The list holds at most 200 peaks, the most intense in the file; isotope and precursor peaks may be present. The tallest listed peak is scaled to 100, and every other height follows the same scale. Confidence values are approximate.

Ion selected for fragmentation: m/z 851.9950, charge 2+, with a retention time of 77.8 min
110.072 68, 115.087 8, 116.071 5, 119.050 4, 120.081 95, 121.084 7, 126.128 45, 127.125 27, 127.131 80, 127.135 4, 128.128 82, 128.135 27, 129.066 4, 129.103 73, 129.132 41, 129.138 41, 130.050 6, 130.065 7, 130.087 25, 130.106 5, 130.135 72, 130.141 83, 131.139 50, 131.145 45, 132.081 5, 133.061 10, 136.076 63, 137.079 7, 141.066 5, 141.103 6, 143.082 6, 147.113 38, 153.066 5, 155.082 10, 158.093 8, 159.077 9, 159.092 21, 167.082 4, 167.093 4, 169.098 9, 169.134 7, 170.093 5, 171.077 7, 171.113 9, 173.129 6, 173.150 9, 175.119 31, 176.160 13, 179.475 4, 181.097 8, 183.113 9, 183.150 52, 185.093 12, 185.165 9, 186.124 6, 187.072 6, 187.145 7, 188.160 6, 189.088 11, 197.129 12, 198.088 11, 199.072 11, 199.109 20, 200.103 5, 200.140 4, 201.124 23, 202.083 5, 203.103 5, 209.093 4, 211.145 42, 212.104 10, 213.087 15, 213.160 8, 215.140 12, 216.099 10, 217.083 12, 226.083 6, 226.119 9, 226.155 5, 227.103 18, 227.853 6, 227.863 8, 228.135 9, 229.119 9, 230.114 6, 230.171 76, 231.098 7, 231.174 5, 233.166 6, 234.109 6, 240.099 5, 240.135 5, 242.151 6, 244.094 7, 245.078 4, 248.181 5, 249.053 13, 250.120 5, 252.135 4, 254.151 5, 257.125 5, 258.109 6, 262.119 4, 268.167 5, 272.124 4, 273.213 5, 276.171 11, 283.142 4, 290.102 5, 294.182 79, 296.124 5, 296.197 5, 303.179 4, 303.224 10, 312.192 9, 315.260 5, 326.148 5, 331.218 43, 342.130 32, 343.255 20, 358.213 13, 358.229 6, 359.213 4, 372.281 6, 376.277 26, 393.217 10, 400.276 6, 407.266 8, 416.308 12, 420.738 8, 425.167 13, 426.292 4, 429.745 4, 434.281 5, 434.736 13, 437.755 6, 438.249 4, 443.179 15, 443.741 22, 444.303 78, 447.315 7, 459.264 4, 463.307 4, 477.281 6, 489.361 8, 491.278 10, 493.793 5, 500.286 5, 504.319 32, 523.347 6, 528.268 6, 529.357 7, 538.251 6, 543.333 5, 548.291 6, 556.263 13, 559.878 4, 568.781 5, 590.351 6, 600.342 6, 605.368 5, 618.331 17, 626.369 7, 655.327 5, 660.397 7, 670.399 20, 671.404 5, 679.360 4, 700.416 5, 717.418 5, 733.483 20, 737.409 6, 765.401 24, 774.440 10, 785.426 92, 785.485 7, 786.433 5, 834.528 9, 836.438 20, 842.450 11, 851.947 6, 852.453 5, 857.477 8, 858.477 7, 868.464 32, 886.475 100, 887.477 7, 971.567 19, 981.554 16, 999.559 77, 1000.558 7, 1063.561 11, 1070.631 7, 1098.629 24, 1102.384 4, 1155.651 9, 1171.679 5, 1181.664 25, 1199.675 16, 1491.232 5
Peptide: TLPEDTLVTPIFK[TMT6plex]
Posterior probability: 75%
Could also be: anything else [25%]
Fragment ions: 120.081 imm. F; 130.141 reporter ion; 128.128 reporter ion; 127.131 reporter ion; 294.182 b3-18; 230.171 cleaved tag; 130.135 reporter ion; 131.139 reporter ion; 126.128 reporter ion; 131.145 reporter ion; 129.138 reporter ion; 129.132 reporter ion; 127.125 reporter ion; 128.135 reporter ion; 376.277 y1; 733.483 y4; 556.263 b5; 215.140 b2; 197.129 b2-18; 834.528 y5; 312.192 b3; 187.145 a2; 121.084 imm. F+i; 538.251 b5-18; 528.268 a5; 523.347 y2; 231.174 cleaved tag+i; 127.135 reporter ion

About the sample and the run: The analysed material came from Drosophila melanogaster. Proteolytic enzyme: trypsin. Fragmentation: HCD.